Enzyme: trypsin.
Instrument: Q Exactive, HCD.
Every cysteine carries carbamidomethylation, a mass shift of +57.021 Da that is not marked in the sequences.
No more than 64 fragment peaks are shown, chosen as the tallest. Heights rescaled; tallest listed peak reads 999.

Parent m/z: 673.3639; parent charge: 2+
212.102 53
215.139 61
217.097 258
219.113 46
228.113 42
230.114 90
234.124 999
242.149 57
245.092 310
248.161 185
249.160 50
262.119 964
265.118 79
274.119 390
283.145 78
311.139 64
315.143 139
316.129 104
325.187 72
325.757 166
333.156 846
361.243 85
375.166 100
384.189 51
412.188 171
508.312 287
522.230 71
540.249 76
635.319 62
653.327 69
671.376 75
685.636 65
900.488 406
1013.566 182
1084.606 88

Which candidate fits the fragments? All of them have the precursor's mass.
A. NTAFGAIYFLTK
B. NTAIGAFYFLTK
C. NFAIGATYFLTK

The answer is C. Matched fragment ions of the b and y series: 4 for A, 4 for B and 9 for C.

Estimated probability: 0.99
Ion assignments:
mz,ion
248.161,y2 +TK
361.243,y3 +L
508.312,y4 +F
671.376,y5 +Y
900.488,y8 +GAT
1013.566,y9 +I
1084.606,y10 +A
262.119,b2 +NF
333.156,b3 +A
245.092,b2-NH3
315.143,b3-H2O
316.129,b3-NH3
234.124,a2
212.102,int GAT-H2O
215.139,int LT
219.113,int FA
230.114,int GAT
242.149,int AIG
265.118,int TY
283.145,int YF-CO
311.139,int YF
412.188,int TYF